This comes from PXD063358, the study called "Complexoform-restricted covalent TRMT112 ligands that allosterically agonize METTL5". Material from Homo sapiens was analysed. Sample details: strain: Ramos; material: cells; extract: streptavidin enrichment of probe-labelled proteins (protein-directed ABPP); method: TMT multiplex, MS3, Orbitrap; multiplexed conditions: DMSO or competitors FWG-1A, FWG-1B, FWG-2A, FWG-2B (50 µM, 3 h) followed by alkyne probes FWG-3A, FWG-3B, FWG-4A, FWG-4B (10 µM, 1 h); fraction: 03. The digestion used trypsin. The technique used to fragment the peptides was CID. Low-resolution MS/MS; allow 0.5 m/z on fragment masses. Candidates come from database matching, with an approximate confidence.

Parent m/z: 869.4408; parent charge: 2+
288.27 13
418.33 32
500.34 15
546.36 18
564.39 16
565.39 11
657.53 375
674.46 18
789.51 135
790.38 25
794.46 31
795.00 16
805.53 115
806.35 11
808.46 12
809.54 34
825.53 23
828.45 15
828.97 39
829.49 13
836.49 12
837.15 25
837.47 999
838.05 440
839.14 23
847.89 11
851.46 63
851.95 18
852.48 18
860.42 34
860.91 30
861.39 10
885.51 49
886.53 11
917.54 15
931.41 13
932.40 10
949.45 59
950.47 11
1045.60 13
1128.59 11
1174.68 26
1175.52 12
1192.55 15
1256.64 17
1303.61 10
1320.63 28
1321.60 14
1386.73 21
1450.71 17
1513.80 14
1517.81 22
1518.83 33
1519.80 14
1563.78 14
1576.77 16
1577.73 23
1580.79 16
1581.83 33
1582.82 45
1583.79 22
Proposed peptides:
1. [TMTpro]-LQQDQQEM[Oxidation]ELR, confident, 99%
Modifications: a TMTpro tag on the N-terminus and oxidation on M8
Molecular formula: C65[13C]7H121N19[15N]2O26S
Source protein: TBC1 domain family member 31 (TBC1D31, Q96DN5)
Taxon: Homo sapiens
Peak labels: 657.53 -> b3-NH3; 789.51 -> b4; 949.45 -> y7; 860.42 -> prec-H2O(2+); 418.33 -> b1; 1320.63 -> y10; 1174.68 -> b7; 790.38 -> b4 13C; 1450.71 -> b9; 917.54 -> b5; 1563.78 -> b10; 288.27 -> y2; 1045.60 -> b6; 950.47 -> y7 13C